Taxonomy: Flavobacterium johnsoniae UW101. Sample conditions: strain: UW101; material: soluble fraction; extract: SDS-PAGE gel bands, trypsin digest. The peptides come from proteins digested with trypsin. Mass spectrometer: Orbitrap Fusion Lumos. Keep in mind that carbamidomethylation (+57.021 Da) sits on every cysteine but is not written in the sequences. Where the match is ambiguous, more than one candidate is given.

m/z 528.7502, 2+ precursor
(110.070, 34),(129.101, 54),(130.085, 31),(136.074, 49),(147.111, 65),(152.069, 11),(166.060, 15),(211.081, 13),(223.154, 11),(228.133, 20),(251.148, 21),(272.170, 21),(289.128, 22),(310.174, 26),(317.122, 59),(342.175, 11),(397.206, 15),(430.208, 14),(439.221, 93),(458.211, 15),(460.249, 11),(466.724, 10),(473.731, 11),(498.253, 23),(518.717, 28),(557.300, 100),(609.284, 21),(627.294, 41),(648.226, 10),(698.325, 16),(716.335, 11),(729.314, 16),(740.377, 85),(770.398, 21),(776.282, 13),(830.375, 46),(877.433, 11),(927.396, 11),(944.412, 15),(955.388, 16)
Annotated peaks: no assignments
Peptide matches: unknown
Observed mass: 1055.486 Da